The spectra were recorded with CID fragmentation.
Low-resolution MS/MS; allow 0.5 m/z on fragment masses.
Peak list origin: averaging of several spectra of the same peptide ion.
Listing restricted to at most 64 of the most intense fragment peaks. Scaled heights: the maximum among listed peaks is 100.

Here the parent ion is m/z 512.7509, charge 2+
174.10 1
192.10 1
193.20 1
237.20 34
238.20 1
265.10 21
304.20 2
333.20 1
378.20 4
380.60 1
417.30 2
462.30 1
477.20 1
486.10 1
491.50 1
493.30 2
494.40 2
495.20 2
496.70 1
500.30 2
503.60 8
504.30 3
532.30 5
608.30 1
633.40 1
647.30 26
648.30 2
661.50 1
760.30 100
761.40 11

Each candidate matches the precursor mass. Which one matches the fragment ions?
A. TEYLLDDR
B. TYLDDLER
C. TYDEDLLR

Choice B (TYLDDLER).

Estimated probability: 99%
Interpreted peaks: 304.20 is y2; 417.30 is y3; 532.30 is y4; 647.30 is y5; 760.30 is y6; 265.10 is b2; 378.20 is b3; 493.30 is b4; 608.30 is b5; 237.20 is a2; 648.30 is y5 M+1; 761.40 is y6 M+1